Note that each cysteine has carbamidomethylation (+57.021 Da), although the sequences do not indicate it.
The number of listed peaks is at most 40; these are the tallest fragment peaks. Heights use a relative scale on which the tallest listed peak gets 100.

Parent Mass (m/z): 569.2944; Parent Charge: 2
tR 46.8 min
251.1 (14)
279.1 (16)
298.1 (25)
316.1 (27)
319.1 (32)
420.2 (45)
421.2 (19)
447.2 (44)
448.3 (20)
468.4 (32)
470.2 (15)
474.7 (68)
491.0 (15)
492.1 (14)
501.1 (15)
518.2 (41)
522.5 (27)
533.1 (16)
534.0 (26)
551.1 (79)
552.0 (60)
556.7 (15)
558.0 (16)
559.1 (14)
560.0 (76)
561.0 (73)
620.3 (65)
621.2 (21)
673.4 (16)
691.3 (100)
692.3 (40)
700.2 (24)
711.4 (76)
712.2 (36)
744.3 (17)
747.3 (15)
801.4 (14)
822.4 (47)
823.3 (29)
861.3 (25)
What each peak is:
* 298.1 = b3-H2O
* 316.1 = b3
* 319.1 = y3
* 420.2 = y4
* 447.2 = b4
* 468.4 = y9 2+
* 518.2 = b5
* 533.1 = y5
* 560.0 = parent-H2O 2+
* 620.3 = y6
* 621.2 = y6 M+1
* 691.3 = y7
* 692.3 = y7 M+1
* 700.2 = b7-H2O
* 801.4 = b8-H2O
* 822.4 = y8
* 823.3 = y8 M+1
Putative peptide: DSLMASITTAK
Conf.: 0.99
Modified residues: none | Elemental formula: C47H84N12O18S | Precursor error: -0.4 ppm | Matched intensity: 49% | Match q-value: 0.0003 | Measured neutral mass: 1136.574 Da | Order not fixed by the main ion series: D1-S2, T9-K11

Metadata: The proteins were cleaved with trypsin. Fragmentation was done with CID. Expect fragment mass errors of up to 0.5 m/z.